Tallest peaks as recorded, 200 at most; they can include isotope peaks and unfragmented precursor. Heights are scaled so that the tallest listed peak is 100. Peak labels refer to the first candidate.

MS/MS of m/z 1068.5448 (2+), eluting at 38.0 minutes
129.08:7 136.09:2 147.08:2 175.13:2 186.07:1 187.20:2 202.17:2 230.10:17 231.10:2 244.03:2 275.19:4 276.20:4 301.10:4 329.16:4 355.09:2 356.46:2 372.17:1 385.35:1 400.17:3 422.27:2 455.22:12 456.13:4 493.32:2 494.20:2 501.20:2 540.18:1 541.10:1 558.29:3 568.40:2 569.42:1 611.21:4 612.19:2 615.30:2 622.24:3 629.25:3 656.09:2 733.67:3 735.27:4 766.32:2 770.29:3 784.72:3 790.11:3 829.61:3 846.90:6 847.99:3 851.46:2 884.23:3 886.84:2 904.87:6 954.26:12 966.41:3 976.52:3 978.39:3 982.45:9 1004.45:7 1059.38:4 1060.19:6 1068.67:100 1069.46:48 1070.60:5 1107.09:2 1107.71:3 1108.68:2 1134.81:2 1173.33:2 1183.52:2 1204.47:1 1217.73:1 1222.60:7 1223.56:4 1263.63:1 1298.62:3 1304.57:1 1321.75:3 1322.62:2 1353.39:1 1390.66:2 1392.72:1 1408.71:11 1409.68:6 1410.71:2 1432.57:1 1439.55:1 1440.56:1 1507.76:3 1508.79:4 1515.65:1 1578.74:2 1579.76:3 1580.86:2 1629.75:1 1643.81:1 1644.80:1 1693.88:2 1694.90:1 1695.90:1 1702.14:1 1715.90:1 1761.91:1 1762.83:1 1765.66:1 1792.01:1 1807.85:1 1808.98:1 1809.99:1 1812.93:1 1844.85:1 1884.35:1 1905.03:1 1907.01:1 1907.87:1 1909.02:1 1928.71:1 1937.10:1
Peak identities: 147.08 y1; 275.19 y2; 422.27 y3; 493.32 y4; 622.24 y5; 978.39 y8; 1107.71 y9; 1222.60 y10; 1321.75 y11; 1408.71 y12; 1507.76 y13; 1578.74 y14; 790.11 y14²⁺; 1693.88 y15; 1807.85 y16; 904.87 y16²⁺; 1907.01 y17; 954.26 y17²⁺; 230.10 b2; 329.16 b3; 558.29 b5; 629.25 b6; 1643.81 b15; 129.08 y1-H2O; 1390.66 y12-H2O; 540.18 b5-H2O; 611.21 b6-H2O; 1844.85 b17-NH3; 202.17 a2; 301.10 a3; 1059.38 precursor-H2O²⁺; 1108.68 y9+i; 1223.56 y10+i; 1322.62 y11+i; 1409.68 y12+i; 1508.79 y13+i; 1644.80 b15+i; 1694.90 y15+i; 1808.98 y16+i
ID: TQVNN(deam)AVSVDEKDIEAFKK, probability 0.55 / TQVN(deam)NAVSVDEKDIEAFKK, probability 0.45
These differ only in where the modification sits.
Precursor neutral mass: 2135.075 Da

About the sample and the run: Digested with trypsin. Mass spectrometer Orbitrap Fusion, fragmentation HCD. Fragment tolerance: 0.5 m/z.